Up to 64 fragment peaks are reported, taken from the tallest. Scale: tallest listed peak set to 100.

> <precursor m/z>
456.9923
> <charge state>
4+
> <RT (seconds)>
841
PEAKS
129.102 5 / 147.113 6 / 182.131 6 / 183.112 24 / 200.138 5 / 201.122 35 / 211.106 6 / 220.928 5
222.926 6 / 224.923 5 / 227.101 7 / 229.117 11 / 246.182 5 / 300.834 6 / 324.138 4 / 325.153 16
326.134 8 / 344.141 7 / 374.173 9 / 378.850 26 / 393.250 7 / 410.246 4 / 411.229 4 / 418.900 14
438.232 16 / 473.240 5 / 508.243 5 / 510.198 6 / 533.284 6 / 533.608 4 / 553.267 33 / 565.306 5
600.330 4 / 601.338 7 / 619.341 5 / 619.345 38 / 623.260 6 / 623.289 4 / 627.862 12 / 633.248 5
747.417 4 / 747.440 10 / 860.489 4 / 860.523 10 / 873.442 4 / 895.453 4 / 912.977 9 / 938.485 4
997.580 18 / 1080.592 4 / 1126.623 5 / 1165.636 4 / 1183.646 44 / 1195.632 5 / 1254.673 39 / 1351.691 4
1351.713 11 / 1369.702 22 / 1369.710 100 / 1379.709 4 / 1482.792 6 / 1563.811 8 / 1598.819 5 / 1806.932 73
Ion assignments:
147.113 → y1+
246.182 → y2+
393.250 → y3+
619.345 → y5+
747.440 → y6+
860.523 → y7+
997.580 → y8+
1126.623 → y9+
1183.646 → y10+
1254.673 → y11+
418.900 → y11+++
1369.710 → y12+
1482.792 → y13+
533.284 → y14+++
129.102 → y1-H2O+
601.338 → y5-H2O+
1165.636 → y10-H2O+
1351.691 → y12-H2O+
211.106 → b2-NH3+
325.153 → b3-H2O+
326.134 → b3-NH3+
438.232 → b4-H2O+
553.267 → b5-H2O+
200.138 → a2+
912.977 → parent++
201.122 → DL-CO internal
227.101 → PE internal
229.117 → DL internal
374.173 → PEF internal
473.240 → PEFV internal
Putative peptide: QVDLDAGEHLKPEFVK
Confidence: high
Lower-ranked matches: none in contention
Mods: none | Monoisotopic mass: 1823.9418 Da | Cleavages seen: 13 of 15 | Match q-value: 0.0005 | Stretches of unproven order: Q1-V2, P12-E13

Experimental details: Protein cleavage by trypsin. The peptides were measured on Q Exactive HF.